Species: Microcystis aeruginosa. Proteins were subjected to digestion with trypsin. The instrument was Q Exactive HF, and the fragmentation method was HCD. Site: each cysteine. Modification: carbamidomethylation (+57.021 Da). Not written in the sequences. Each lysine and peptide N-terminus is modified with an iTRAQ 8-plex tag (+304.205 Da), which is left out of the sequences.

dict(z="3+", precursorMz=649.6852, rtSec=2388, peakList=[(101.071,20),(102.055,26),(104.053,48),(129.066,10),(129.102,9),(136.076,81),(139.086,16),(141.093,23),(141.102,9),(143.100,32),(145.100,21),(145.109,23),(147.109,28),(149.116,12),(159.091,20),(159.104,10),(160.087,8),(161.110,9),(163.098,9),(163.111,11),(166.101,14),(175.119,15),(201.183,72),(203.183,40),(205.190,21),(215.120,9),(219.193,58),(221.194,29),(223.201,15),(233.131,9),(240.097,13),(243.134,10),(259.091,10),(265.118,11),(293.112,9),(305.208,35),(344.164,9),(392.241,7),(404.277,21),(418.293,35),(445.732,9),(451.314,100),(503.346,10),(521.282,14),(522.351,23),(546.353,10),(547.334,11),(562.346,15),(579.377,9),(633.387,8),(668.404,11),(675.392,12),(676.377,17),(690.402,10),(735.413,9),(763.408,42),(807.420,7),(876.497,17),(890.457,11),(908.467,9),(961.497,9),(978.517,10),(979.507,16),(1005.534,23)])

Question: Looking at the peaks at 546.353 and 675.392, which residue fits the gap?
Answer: The separation is 129.039, consistent with glutamate (E) at residue mass 129.043.

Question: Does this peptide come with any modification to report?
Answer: No, none.

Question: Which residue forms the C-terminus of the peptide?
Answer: The residue is lysine (K).

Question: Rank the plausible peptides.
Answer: LQEMTAMMQQK (highly likely, 90%)

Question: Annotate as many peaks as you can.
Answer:
| m/z | ion |
|---|---|
| 451.314 | y1 |
| 579.377 | y2 |
| 418.293 | b1 |
| 546.353 | b2 |
| 675.392 | b3 |
| 978.517 | b6 |
| 562.346 | y2-NH3 |
| 690.402 | y3-NH3 |
| 890.457 | b5-NH3 |
| 961.497 | b6-NH3 |
| 101.071 | immonium Q |
| 102.055 | immonium E |
| 104.053 | immonium M |
| 305.208 | cleaved tag |

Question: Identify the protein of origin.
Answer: Heat shock protein 90 (htpG, B0JQV2), residues 563 to 573.

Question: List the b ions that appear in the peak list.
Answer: b1, b2, b3 and b6.